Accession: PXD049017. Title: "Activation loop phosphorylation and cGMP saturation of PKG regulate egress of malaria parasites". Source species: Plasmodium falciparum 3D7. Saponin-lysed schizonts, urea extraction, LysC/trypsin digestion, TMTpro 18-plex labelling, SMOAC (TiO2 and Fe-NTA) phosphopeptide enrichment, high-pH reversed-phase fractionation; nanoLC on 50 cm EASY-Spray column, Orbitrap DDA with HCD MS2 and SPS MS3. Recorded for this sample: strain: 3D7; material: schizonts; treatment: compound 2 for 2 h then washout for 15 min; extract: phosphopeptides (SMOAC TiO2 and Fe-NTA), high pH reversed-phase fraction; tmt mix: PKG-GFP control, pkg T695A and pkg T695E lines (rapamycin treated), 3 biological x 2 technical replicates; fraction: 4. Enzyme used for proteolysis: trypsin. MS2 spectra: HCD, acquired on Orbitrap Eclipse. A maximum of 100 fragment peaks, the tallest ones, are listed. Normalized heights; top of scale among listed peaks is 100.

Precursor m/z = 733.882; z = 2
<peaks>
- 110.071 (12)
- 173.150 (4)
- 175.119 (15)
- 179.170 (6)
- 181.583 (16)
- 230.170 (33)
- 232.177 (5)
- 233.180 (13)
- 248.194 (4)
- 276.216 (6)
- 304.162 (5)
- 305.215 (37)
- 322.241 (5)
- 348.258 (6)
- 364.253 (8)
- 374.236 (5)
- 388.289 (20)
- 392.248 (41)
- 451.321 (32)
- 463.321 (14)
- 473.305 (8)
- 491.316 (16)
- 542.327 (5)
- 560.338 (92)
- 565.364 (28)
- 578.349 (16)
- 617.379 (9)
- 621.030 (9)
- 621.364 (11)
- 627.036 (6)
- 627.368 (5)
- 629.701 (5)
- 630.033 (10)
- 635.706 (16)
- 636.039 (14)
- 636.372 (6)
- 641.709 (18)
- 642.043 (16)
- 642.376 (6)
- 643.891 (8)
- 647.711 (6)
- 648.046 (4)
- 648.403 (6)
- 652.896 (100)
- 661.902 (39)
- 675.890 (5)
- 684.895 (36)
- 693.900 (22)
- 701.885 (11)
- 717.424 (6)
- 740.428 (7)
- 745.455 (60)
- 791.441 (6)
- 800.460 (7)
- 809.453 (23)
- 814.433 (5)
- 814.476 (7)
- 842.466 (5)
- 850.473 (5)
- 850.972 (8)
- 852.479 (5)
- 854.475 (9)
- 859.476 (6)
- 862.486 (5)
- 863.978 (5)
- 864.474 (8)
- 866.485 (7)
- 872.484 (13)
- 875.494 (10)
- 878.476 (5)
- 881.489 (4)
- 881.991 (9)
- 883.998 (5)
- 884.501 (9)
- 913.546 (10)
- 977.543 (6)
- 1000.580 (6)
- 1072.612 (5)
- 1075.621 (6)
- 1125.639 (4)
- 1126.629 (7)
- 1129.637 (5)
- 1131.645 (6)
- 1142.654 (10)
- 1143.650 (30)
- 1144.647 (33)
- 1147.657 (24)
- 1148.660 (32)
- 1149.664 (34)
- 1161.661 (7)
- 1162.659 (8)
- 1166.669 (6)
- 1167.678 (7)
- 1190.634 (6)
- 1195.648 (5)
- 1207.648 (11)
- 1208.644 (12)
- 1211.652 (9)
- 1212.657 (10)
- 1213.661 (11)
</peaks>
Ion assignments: [(560.338, "b3-H3PO4"), (745.455, "y4-CH4SO"), (392.248, "b1"), (305.215, "cleaved tag"), (684.895, "precursor-H3PO4^2"), (451.321, "y1"), (565.364, "y2"), (809.453, "y4"), (491.316, "b2"), (463.321, "a2"), (701.885, "precursor-CH4SO^2"), (473.305, "b2-H2O"), (364.253, "a1"), (648.403, "y3-CH4SO"), (977.543, "y6-H3PO4"), (791.441, "y4-H2O"), (878.476, "y5-H3PO4")]
Candidate peptides:
* (tmtpro)-SVS(ph)PM(ox)NK(tmtpro) - firm
Modifications: a TMTpro tag on the N-terminus, phosphorylation on S3, oxidation on M5 and a TMTpro tag on K7
Elemental formula: C47[13C]14H106N11[15N]4O21PS
Monoisotopic mass: 1465.7497 Da
Intensity explained: 31%
Cleavages seen: 5 of 6
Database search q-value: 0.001
Protein: Ubiquitin carboxyl-terminal hydrolase MINDY, putative (PF3D7_1319100, A0A5K1K970)
Protein's organism: Plasmodium falciparum
Order taken from the database: P4-M5